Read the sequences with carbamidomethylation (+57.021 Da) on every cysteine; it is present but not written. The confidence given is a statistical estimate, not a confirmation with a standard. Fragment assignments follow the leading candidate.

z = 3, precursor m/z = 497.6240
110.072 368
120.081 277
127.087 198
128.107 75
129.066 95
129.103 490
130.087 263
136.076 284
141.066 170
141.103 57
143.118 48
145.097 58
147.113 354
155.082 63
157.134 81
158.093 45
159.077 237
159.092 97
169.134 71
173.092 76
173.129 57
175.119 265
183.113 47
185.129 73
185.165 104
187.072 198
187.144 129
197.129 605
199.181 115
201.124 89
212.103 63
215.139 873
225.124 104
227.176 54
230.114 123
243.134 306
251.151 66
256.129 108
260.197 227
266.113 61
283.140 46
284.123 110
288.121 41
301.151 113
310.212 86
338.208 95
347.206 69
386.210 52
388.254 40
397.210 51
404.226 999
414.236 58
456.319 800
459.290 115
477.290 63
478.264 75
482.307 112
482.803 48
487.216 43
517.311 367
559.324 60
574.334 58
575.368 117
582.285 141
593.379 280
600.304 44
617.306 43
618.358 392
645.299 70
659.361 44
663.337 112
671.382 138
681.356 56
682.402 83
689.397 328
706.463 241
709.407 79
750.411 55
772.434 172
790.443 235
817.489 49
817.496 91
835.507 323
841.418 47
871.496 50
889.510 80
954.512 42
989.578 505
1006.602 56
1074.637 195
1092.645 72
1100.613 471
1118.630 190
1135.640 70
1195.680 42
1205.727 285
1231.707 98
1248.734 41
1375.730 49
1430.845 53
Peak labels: [(147.113, "y1"), (260.197, "y2"), (456.319, "y4"), (593.379, "y5"), (706.463, "y6"), (835.507, "y7"), (1006.602, "y8"), (1135.640, "y9"), (1248.734, "y10"), (243.134, "b2"), (129.103, "y1-H2O"), (130.087, "y1-NH3"), (817.496, "y7-H2O"), (989.578, "y8-NH3"), (1118.630, "y9-NH3"), (559.324, "y9-H2O++"), (1231.707, "y10-NH3"), (225.124, "b2-H2O"), (338.208, "b3-H2O"), (215.139, "a2"), (310.212, "int. PVL"), (414.236, "int. LEK[Carbamyl]"), (110.072, "imm(H)")]
Shortlist:
1) ELLEK[Carbamyl]ELHPVLK [90%]
Modified residues: carbamylation on K5
Chemical formula: C68H115N17O20
Monoisotopic mass: 1489.8504 Da
Matched intensity: 37%
Cleavages seen: 9 of 11
Protein match: Filaggrin-2 (FLG2, Q5D862)
Species: Homo sapiens
Measured neutral mass: 1489.850 Da

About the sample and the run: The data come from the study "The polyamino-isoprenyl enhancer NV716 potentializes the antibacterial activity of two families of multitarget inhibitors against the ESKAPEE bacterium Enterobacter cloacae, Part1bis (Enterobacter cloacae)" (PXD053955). The sample originates from Enterobacter cloacae. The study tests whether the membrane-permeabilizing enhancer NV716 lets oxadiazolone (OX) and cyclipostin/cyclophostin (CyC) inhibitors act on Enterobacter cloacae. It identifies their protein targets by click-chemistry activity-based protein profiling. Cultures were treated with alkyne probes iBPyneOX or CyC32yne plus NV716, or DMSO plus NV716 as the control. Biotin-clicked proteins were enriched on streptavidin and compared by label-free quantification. Experimental condition: strain: ATCC 23355; material: cell lysate; extract: streptavidin enrichment of click-labelled proteins. The protease used was trypsin. Measurements were performed with Q Exactive Plus as the instrument. Peaks come from MaxQuant's processed lists, in which most multiply charged fragments are given as 1+.